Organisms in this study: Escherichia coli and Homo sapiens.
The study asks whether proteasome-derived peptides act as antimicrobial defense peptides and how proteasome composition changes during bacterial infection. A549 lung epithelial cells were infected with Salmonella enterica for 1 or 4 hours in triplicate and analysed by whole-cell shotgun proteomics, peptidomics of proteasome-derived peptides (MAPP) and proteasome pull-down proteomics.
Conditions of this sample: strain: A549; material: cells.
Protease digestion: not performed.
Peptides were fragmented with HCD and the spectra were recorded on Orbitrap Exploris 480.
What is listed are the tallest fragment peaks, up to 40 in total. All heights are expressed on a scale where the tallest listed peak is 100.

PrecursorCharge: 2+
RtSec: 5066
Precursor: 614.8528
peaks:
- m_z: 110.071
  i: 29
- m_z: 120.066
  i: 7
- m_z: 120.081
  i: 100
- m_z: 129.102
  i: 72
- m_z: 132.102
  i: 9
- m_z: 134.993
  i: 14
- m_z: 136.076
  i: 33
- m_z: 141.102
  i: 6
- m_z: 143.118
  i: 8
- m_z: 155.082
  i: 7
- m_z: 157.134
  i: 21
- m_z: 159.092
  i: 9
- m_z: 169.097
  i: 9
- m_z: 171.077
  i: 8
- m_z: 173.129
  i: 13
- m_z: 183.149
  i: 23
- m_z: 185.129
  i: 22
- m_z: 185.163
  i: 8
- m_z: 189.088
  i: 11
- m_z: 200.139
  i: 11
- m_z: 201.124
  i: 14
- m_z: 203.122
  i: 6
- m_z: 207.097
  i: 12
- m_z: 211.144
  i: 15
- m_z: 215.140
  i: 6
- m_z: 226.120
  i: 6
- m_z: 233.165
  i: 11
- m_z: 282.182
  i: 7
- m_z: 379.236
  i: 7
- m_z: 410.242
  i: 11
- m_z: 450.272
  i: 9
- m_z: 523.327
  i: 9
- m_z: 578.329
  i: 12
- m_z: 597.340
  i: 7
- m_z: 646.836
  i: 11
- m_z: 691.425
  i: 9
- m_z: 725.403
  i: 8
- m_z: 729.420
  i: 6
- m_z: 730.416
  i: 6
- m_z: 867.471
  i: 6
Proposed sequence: ALFPAPLAQIST, highly likely, 90%
Modifications: none
Mass error: +3.8 ppm
Intensity explained: 40%
Bond coverage: 5 of 11
Protein: RING finger protein 214 (RNF214, Q8ND24)
Position in protein: 622-633
Species: Homo sapiens
Peak assignments: 120.066 -> y1, 120.081 -> imm(F), 157.134 -> a2, 185.129 -> b2, 189.088 -> y2-H2O, 207.097 -> y2, 282.182 -> int. APL, 379.236 -> int. PAPL, 410.242 -> int. PLAQ, 450.272 -> int. PAPLA, 523.327 -> int. PLAQI, 578.329 -> int. PAPLAQ, 597.340 -> b6, 729.420 -> y7